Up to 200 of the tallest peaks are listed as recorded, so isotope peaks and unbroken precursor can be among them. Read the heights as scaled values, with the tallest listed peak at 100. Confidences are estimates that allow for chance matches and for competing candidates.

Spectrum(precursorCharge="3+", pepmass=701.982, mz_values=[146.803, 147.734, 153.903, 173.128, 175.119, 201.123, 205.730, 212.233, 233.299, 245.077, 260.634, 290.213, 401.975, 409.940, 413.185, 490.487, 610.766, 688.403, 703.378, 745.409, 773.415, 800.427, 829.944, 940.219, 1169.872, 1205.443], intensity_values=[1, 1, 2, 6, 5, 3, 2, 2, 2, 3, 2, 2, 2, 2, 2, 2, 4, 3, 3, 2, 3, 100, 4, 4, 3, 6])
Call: SIDGTADDEDEGVPTDQAIR
Match probability: 60%
Runners-up: nothing close
Observed mass: 2102.924 Da
Peak labels: y1+ = 175.12; y7+ = 800.43; b2+ = 201.12; b12+ = 1205.44; a2+ = 173.13; int(DE) = 245.08

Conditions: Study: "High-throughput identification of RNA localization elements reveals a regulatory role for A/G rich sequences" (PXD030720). Source organism: Mus musculus. Recorded for this sample: material: RNA pull-down eluate from differentiated neuronal cell lysate; extract: desthiobiotinylated RNA affinity purification. Cleaved with trypsin. Analysis was carried out on Q Exactive HF. Where isotope peaks gave a fragment's charge, it was converted to its singly charged m/z.